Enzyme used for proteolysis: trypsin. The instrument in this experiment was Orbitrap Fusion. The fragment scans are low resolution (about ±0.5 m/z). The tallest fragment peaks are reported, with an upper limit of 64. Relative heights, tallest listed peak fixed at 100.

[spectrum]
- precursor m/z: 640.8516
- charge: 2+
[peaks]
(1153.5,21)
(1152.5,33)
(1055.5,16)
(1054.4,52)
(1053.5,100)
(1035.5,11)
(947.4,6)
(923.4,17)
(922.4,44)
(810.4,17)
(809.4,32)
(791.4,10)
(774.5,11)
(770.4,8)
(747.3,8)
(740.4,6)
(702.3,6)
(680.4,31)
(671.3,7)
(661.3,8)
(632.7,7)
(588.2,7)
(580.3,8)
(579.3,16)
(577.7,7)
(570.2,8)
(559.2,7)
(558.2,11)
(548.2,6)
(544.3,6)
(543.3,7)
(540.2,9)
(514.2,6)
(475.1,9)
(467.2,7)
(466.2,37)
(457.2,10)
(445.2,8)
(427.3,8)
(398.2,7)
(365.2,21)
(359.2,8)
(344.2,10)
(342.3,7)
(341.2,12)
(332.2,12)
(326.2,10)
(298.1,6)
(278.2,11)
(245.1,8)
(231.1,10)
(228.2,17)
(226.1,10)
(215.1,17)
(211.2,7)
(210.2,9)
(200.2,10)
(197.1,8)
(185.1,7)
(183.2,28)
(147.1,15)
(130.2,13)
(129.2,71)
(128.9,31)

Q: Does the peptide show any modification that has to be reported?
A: No.

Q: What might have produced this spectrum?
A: KVMLETLTSMK
Confidence: 0.99
Could also be: none

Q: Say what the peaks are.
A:
  129.2 y1-H2O
  147.1 y1
  200.2 a2
  210.2 b2-H2O
  228.2 b2
  278.2 y2
  341.2 b3-H2O
  359.2 b3
  365.2 y3
  466.2 y4
  467.2 y4 M+1
  579.3 y5
  580.3 y5 M+1
  680.4 y6
  702.3 b6
  791.4 y7-H2O
  809.4 y7
  810.4 y7 M+1
  922.4 y8
  923.4 y8 M+1
  1035.5 y9-H2O
  1053.5 y9
  1054.4 y9 M+1
  1152.5 y10
  1153.5 y10 M+1

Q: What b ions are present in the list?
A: b2, b3 and b6.